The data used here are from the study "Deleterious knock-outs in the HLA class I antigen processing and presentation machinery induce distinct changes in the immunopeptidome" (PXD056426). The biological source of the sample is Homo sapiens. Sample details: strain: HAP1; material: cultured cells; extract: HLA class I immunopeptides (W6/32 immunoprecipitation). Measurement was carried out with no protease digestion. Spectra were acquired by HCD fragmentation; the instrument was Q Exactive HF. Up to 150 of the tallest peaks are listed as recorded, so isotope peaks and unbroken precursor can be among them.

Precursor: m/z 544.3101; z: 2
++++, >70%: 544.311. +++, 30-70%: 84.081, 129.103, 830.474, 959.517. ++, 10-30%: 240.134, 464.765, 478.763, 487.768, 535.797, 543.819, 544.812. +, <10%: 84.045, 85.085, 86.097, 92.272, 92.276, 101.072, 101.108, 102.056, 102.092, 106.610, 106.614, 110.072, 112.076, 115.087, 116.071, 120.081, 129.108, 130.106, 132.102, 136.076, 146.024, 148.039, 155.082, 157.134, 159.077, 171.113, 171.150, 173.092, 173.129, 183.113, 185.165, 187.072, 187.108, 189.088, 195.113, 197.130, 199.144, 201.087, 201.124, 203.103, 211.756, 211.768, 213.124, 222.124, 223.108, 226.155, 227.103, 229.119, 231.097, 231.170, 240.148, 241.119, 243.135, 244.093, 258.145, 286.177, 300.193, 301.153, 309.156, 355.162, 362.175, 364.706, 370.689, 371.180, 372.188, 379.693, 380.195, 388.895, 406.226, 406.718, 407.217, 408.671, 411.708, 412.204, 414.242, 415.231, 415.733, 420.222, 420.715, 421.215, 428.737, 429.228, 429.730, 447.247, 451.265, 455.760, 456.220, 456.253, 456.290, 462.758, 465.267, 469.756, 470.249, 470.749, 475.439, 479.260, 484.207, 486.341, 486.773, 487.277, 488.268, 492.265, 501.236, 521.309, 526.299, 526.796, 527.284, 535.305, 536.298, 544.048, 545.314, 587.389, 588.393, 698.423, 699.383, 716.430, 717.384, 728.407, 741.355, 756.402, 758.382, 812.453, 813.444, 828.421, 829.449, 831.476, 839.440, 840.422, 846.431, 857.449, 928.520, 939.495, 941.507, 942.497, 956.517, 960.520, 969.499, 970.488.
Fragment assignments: 132.102 y1 +L; 231.170 y2 +V; 486.341 y4 +RV; 587.389 y5 +T; 716.430 y6 +E; 830.474 y7 +N; 959.517 y8 +E; 258.145 b2 +KE; 372.188 b3 +N; 501.236 b4 +E; 758.382 b6 +TR; 379.693 b6^2+; 857.449 b7 +V; 429.228 b7^2+; 956.517 b8 +V; 478.763 b8^2+; 698.423 y6-H2O; 813.444 y7-NH3; 941.507 y8-H2O; 942.497 y8-NH3; 240.134 b2-H2O; 241.119 b2-NH3; 355.162 b3-NH3; 484.207 b4-NH3; 741.355 b6-NH3; 370.689 b6-H2O^2+; 371.180 b6-NH3^2+; 839.440 b7-H2O; 840.422 b7-NH3; 420.222 b7-H2O^2+; 420.715 b7-NH3^2+; 939.495 b8-NH3; 469.756 b8-H2O^2+; 470.249 b8-NH3^2+; 101.108 a1; 829.449 a7; 928.520 a8; 535.305 p-H2O^2+; 535.797 p-NH3^2+; 544.311 p^2+; 171.150 int. VV-CO; 199.144 int. VV; 203.103 int. ET-CO; 231.097 int. ET; 244.093 int. EN; 84.045 imm E-H2O; 84.081 imm K-NH3; 86.097 imm L/I; 102.056 imm E; 85.085 imm K-NH3 M+1; 380.195 b6^2+ M+1; 421.215 b7-NH3^2+ M+1; 429.730 b7^2+ M+1; 470.749 b8-NH3^2+ M+1; 479.260 b8^2+ M+1; 536.298 p-NH3^2+ M+1; 544.812 p^2+ M+1; 545.314 p^2+ M+2; 588.393 y5 M+1; 831.476 y7 M+1; 960.520 y8 M+1
Top hit: KENETRVVL (prob. 99%)
Calculated mass: 1086.6033 Da; Error: +2.1 ppm; Matched intensity: 67%; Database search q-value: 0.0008; Protein: Integrin alpha-IIb (ITGA2B, P08514); Neutral mass: 1086.606 Da